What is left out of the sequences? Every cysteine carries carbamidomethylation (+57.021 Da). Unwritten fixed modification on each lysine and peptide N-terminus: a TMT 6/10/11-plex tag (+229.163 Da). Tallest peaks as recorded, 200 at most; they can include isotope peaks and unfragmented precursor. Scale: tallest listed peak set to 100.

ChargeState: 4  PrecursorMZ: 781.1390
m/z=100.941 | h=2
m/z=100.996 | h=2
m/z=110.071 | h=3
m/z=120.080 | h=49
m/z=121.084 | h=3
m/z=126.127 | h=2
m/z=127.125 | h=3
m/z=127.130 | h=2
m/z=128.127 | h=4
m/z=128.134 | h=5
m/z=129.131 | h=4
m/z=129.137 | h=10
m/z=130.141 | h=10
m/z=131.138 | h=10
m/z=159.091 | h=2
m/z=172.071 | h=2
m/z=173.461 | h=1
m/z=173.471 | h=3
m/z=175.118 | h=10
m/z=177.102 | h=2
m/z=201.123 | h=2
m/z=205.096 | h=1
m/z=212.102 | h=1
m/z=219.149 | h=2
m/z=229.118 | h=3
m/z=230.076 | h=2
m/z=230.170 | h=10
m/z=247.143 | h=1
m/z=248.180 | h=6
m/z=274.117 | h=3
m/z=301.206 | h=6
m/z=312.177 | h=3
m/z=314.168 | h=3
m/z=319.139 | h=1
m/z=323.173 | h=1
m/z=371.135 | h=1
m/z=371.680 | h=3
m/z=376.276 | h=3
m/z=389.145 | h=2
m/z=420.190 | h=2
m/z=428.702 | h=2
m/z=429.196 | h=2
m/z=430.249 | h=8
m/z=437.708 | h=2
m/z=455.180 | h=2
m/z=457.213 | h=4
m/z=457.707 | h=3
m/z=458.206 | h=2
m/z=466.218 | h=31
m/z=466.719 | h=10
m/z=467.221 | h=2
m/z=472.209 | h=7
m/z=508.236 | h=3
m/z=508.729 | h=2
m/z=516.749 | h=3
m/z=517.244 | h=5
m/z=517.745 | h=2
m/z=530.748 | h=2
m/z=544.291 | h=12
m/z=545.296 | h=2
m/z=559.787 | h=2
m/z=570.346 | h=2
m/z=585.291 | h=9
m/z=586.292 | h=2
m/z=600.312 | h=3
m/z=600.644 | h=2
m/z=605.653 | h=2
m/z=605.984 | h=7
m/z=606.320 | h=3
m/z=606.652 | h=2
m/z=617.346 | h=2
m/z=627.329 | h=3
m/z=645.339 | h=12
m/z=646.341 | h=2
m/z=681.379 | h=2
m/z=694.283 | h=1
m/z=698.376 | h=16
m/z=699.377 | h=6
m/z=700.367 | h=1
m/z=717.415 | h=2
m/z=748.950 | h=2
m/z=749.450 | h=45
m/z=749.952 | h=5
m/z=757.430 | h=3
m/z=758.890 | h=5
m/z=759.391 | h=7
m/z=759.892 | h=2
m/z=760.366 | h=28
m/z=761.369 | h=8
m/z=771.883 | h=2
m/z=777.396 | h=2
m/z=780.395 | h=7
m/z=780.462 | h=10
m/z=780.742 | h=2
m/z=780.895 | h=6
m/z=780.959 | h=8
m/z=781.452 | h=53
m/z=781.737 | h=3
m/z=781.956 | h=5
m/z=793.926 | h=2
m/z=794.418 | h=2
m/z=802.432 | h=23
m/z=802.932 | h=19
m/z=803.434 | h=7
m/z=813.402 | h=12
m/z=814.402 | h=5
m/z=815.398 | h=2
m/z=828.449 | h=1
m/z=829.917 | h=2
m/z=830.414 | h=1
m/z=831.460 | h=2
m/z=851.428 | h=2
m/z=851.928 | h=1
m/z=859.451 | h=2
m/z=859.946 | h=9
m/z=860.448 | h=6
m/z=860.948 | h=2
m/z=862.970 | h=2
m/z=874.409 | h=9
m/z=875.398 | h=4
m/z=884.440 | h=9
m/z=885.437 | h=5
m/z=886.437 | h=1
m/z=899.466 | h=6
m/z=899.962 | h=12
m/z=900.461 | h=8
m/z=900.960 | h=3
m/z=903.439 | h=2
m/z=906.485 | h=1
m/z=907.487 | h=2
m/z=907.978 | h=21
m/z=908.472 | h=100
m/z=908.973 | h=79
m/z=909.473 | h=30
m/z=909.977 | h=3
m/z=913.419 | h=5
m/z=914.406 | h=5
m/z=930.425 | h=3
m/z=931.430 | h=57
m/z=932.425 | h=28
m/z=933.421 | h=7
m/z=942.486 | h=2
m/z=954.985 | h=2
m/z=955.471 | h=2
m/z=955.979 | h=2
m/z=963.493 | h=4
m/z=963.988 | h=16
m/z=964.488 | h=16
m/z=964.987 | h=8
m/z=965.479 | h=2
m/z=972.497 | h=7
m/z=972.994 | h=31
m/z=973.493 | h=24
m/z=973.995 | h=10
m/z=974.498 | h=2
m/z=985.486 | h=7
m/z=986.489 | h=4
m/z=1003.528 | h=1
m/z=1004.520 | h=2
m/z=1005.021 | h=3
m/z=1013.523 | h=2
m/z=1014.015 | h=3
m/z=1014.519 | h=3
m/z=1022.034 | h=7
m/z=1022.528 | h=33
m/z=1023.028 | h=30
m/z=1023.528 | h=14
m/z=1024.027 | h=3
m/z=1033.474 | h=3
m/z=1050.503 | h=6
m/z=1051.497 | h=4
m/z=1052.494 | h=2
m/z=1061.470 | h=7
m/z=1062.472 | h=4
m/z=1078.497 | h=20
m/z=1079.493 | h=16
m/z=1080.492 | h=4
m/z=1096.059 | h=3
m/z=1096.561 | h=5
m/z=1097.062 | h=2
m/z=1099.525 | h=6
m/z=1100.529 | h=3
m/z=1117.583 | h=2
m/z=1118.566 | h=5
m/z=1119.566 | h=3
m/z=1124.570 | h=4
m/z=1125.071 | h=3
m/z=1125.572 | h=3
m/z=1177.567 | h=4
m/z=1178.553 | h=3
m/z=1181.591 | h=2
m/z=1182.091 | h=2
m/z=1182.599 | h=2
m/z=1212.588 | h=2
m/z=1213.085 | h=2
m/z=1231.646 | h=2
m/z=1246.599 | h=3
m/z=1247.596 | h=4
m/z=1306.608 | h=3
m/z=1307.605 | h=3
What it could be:
#1 AENTDNGFVEPN(+0.98)KFNTADIICHR, 98%
Chemical formula: C129[13C]8H211N35[15N]2O44S; Theoretical neutral mass: 3120.5340 Da; Precursor mass error: -2.3 ppm; Intensity explained: 71%; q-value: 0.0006; Source protein: lytic cellulose monooxygenase (C4-dehydrogenating) (CTHT_0025030, G0S5P8); Taxon: Chaetomium thermophilum; Order not shown by the fragments: none
What each peak is: 110.071 -> Imm-H; 120.080 -> Imm-F; 121.084 -> Imm-F isotope; 126.127 -> tag reporter; 127.125 -> tag reporter; 127.130 -> tag reporter; 128.127 -> tag reporter; 128.134 -> tag reporter; 129.131 -> tag reporter; 129.137 -> tag reporter; 130.141 -> tag reporter; 131.138 -> tag reporter; 172.071 -> NG internal; 175.118 -> y1; 177.102 -> GF-CO internal; 201.123 -> VE-CO internal; 205.096 -> GF internal; 219.149 -> FV-CO internal; 229.118 -> VE internal; 230.076 -> DN internal; 230.170 -> whole tag; 247.143 -> FV internal; 301.206 -> b1; 312.177 -> y2; 319.139 -> NGF internal; 430.249 -> b2; 455.180 -> y3-NH3; 472.209 -> y3; 544.291 -> b3; 545.296 -> b3 isotope; 570.346 -> PN(+0.98)K internal; 585.291 -> y4; 586.292 -> y4 isotope; 605.984 -> y13^3+; 606.320 -> y13^3+ isotope; 606.652 -> y13^3+ 2nd isotope; 617.346 -> a4; 627.329 -> b4-H2O; 645.339 -> b4; 646.341 -> b4 isotope; 698.376 -> y5; 699.377 -> y5 isotope; 717.415 -> PN(+0.98)KF internal; 760.366 -> b5; 761.369 -> b5 isotope; 802.432 -> y11^2+; 802.932 -> y11^2+ isotope; 803.434 -> y11^2+ 2nd isotope; 813.402 -> y6; 814.402 -> y6 isotope; 815.398 -> y6 2nd isotope; 831.460 -> PN(+0.98)KFN internal; 851.428 -> y12-NH3^2+; 851.928 -> y12-NH3^2+ isotope; 859.946 -> y12^2+; 860.448 -> y12^2+ isotope; 860.948 -> y12^2+ 2nd isotope; 874.409 -> b6; 884.440 -> y7; 885.437 -> y7 isotope; 886.437 -> y7 2nd isotope; 899.466 -> y13-H2O^2+; 899.962 -> y13-NH3^2+; 900.461 -> y13-NH3^2+ isotope; 900.960 -> y13-NH3^2+ 2nd isotope; 903.439 -> a7; 908.472 -> y13^2+; 908.973 -> y13^2+ isotope; 909.473 -> y13^2+ 2nd isotope; 909.977 -> y13^2+ 3rd isotope; 913.419 -> b7-H2O; 914.406 -> b7-NH3; 931.430 -> b7; 963.988 -> y14-H2O^2+; 964.488 -> y14-H2O^2+ isotope; 964.987 -> y14-H2O^2+ 2nd isotope; 972.994 -> y14^2+; 973.493 -> y14^2+ isotope; 973.995 -> y14^2+ 2nd isotope; 974.498 -> y14^2+ 3rd isotope; 985.486 -> y8; 986.489 -> y8 isotope; 1013.523 -> y15-H2O^2+; 1014.015 -> y15-NH3^2+; 1014.519 -> y15-NH3^2+ isotope; 1022.528 -> y15^2+; 1023.028 -> y15^2+ isotope; 1023.528 -> y15^2+ 2nd isotope; 1024.027 -> y15^2+ 3rd isotope; 1050.503 -> a8; 1051.497 -> a8 isotope; 1052.494 -> a8 2nd isotope; 1061.470 -> b8-NH3; 1062.472 -> b8-NH3 isotope; 1078.497 -> b8; 1079.493 -> b8 isotope; 1080.492 -> b8 2nd isotope; 1096.059 -> y16^2+; 1096.561 -> y16^2+ isotope; 1097.062 -> y16^2+ 2nd isotope; 1099.525 -> y9; 1100.529 -> y9 isotope; 1124.570 -> y17^2+; 1125.071 -> y17^2+ isotope; 1125.572 -> y17^2+ 2nd isotope; 1177.567 -> b9; 1181.591 -> y18^2+; 1182.091 -> y18^2+ isotope; 1182.599 -> y18^2+ 2nd isotope; 1212.588 -> b18^2+; 1213.085 -> b18^2+ isotope; 1246.599 -> y10; 1247.596 -> y10 isotope; 1306.608 -> b10; 1307.605 -> b10 isotope

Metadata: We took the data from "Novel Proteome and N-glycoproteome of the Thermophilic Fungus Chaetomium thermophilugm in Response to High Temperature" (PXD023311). The sample comes from Thermochaetoides thermophila. Sample conditions: strain: CGMCC 3.17990; material: mycelium; medium: CCM medium; time: 3 days growth; temperature: 30, 50 and 55 °C mixed in one TMT set; fraction: 11. Protease for the digest: trypsin. Precursors were fragmented using HCD; instrument: Q Exactive Plus.